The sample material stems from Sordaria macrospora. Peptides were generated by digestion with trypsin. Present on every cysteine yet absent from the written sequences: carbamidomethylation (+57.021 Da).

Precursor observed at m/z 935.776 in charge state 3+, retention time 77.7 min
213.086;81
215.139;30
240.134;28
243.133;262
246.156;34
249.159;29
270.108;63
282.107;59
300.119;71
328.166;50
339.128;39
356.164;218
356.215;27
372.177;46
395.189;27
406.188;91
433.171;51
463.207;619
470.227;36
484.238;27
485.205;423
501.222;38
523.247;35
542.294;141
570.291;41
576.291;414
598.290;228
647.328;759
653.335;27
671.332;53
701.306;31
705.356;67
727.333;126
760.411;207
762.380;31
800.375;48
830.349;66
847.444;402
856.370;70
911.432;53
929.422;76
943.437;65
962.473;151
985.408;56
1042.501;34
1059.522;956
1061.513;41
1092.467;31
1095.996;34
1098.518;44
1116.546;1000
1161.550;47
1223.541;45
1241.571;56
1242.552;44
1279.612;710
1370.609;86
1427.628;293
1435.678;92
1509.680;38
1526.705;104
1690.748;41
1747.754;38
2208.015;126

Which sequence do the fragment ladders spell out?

In neutral form, the 3+ precursor at m/z 935.776 has a mass of 2804.306 Da.

For the y series, read from the C-terminus and start from water plus a proton (19.018):
y2 246.156: +227.138 = perhaps A + R, or L/I + N, or Q + V (order unknown)
y3 406.188: +160.032 = C(+57.02)
y4 463.207: +57.019 = G
y5 576.291: +113.084 = L/I
y6 647.328: +71.037 = A
y7 760.411: +113.083 = L/I
y8 847.444: +87.033 = S
y9 962.473: +115.029 = D
y10 1059.522: +97.049 = P
y11 1116.546: +57.024 = G
y12 1279.612: +163.066 = Y
y ion 2208.015: +928.403 = an unassigned stretch
Last y ion to MH+: 597.30 = an unassigned stretch

b ions in order from the N-terminus, measured from a proton (1.007):
b ion 356.164: +355.157 = an unassigned stretch
b ion 485.205: +129.041 = E
b ion 598.290: +113.085 = L/I
b ion 727.333: +129.043 = E
b ion 856.370: +129.037 = E
b ion 985.408: +129.038 = E
b ion 1241.571: +256.163 = perhaps K + Q (order unknown)
b ion 1370.609: +129.038 = E
b ion 1427.628: +57.019 = G
b ion 1526.705: +99.077 = V

Combined: [355.157]ELEEE[256.163]EGVYGPDSLALGC[227.138]. These steps give only the mass of each gap. Mass does not tell L from I, so L stands for either.

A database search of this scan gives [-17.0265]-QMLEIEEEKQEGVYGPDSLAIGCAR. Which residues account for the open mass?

[-17.0265]-QML weighs 355.157, for the gap of 355.157.
KQ weighs 256.154, for the gap of 256.163.
AR weighs 227.138, for the gap of 227.138.
Whole peptide: calculated 2804.300 Da, measured 2804.306.

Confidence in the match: firm, 99%
Matched peaks: y2 +AR at 246.156 | y3 +C at 406.188 | y4 +G at 463.207 | y5 +I at 576.291 | y6 +A at 647.328 | y7 +L at 760.411 | y8 +S at 847.444 | y9 +D at 962.473 | y10 +P at 1059.522 | y11 +G at 1116.546 | y12 +Y at 1279.612 | y20 at 2208.015 | b3 +[-17.0265]-QML at 356.164 | b4 +E at 485.205 | b5 +I at 598.290 | b6 +E at 727.333 | b7 +E at 856.370 | b8 +E at 985.408 | b10 +KQ at 1241.571 | b11 +E at 1370.609 | b12 +G at 1427.628 | b13 +V at 1526.705 | y10-NH3 at 1042.501 | y20-NH3^2 at 1095.996 | b13-NH3 at 1509.680 | a3 at 328.166 | a5 at 570.291 | PD internal at 213.086 | LE-CO internal at 215.139 | LE internal at 243.133 | GPD internal at 270.108 | PDS-H2O internal at 282.107 | PDS internal at 300.119 | LEI internal at 356.215 | EIE internal at 372.177 | YGPD internal at 433.171 | PDSLA internal at 484.238 | EIEE internal at 501.222